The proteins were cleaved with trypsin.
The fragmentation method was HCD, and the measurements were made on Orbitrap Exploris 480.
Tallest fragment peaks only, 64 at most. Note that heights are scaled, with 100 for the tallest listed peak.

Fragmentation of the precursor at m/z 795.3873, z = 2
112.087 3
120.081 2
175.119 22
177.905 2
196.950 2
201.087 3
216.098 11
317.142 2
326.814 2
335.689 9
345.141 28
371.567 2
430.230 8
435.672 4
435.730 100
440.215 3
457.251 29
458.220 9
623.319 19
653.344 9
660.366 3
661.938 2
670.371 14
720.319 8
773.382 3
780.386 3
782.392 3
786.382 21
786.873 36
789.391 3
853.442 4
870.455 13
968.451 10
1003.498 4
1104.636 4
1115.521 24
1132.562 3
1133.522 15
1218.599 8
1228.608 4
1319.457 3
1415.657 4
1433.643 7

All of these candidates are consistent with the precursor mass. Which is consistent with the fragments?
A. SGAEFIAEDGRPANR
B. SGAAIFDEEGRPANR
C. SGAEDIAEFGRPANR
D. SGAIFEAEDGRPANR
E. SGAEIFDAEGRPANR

Candidate E, SGAEIFDAEGRPANR. Count the b and y ions that match: 8 for A, 6 for B, 8 for C, 6 for D and 12 for E.

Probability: 0.99
Peaks accounted for:
ion	m/z
imm R-NH3	112.09
imm F	120.08
y1	175.12
int(AE)	201.09
b3	216.10
a4	317.14
b4	345.14
a5	430.23
y8++	435.73
b5-H2O	440.22
y4	457.25
b5	458.22
y11++	623.32
y6-NH3	653.34
y6	670.37
b7	720.32
y7-NH3	782.39
precursor-H2O++	786.38
precursor-NH3++	786.87
y8	870.46
y9-NH3	968.45
b11-H2O	1115.52
b11	1133.52
y11-NH3	1228.61
b14	1415.66